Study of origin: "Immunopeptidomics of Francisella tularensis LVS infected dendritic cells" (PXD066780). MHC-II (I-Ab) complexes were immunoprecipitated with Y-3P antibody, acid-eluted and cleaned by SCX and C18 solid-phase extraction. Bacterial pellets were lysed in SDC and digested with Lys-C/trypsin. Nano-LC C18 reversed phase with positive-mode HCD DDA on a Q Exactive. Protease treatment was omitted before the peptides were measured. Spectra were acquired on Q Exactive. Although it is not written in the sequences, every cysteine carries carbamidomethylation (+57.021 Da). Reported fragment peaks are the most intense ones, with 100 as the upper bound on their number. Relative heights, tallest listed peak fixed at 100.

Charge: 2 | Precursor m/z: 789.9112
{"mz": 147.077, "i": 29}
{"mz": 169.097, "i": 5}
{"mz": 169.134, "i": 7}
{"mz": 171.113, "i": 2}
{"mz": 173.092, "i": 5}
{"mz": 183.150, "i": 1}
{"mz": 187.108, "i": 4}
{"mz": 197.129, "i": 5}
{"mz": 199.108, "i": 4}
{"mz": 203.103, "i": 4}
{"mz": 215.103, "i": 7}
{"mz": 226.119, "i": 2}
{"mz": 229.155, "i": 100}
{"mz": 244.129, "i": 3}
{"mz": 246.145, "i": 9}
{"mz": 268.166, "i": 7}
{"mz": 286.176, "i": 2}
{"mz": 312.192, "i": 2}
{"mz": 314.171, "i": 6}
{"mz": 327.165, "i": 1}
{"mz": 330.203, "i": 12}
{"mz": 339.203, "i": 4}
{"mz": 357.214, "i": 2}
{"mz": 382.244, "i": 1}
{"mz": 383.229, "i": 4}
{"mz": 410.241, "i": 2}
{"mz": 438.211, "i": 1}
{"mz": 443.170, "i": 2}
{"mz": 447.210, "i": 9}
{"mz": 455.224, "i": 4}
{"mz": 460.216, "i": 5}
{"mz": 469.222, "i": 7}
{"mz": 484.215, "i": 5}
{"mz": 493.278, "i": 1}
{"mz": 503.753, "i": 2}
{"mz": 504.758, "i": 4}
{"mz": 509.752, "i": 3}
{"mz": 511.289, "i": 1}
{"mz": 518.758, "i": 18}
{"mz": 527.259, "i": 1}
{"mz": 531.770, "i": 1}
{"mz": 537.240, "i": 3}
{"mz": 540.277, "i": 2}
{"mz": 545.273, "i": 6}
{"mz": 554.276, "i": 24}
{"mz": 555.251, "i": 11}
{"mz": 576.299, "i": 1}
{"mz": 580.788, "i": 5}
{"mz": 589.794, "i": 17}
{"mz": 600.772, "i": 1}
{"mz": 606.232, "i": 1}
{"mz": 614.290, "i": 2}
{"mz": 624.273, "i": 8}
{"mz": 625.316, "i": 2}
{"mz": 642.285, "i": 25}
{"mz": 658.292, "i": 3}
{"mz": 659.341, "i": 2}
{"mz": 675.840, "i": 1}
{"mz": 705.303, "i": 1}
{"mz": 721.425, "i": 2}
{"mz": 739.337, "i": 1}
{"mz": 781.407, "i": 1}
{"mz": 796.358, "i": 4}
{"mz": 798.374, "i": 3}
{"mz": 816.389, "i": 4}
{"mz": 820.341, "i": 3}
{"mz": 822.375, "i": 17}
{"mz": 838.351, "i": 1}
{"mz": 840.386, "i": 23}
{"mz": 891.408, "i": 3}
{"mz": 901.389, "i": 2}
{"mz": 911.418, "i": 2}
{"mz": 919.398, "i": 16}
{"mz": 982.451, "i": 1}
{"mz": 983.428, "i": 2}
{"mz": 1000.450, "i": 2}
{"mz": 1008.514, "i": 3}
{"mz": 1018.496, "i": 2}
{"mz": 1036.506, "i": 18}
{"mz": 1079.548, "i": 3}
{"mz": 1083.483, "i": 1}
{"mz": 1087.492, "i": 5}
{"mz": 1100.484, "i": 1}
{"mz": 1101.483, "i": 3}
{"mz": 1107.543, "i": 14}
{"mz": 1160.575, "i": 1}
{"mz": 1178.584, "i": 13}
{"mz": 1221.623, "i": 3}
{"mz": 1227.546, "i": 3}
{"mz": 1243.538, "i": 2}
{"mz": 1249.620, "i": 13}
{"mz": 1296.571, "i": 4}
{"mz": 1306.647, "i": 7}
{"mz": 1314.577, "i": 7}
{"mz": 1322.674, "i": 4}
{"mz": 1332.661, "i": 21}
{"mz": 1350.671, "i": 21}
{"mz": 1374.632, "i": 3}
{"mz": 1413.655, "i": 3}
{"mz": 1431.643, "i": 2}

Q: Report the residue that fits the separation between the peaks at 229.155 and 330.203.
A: A residue mass of 101.048, that of threonine (T), matches the observed gap of 101.048.

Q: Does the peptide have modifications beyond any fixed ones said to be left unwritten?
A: Negative.

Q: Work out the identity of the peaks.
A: 229.155: y2+ +PL | 330.203: y3+ +T | 173.092: b2+ +AT | 484.215: b5+ +SSH | 555.251: b6+ +A | 642.285: b7+ +S | 739.337: b8+ +P | 840.386: b9+ +T | 469.222: b10++ +P | 1036.506: b11+ +V | 518.758: b11++ | 1107.543: b12+ +A | 554.276: b12++ | 1178.584: b13+ +A | 589.794: b13++ | 1249.620: b14+ +A | 625.316: b14++ | 1350.671: b15+ +T | 675.840: b15++ | 312.192: y3-H2O+ | 383.229: y4-H2O+ | 721.425: y8-H2O+ | 537.240: b6-H2O+ | 624.273: b7-H2O+ | 822.375: b9-H2O+ | 460.216: b10-H2O++ | 1018.496: b11-H2O+ | 509.752: b11-H2O++ | 545.273: b12-H2O++ | 1160.575: b13-H2O+ | 580.788: b13-H2O++ | 1332.661: b15-H2O+ | 527.259: a6+ | 614.290: a7+ | 1008.514: a11+ | 1079.548: a12+ | 1221.623: a14+ | 1322.674: a15+ | 169.134: internal PV-CO | 171.113: internal VA | 197.129: internal PV | 199.108: internal PT | 226.119: internal AAT-H2O | 244.129: internal AAT | 268.166: internal PVA | 339.203: internal PVAA | 410.241: internal PVAAA | 511.289: internal PVAAAT

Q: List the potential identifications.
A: ATSSHASPTPVAAATPL (0.99)

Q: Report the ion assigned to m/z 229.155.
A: It is y2+ at m/z 229.155: the last 2 residues (PL), charge 1+.

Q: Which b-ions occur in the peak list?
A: b2, b5, b6, b7, b8, b9, b10, b11, b12, b13, b14 and b15.

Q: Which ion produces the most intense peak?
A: At m/z 229.155: y2+, corresponding to the last 2 residues (PL), charge 1+.

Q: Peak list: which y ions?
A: y2 and y3.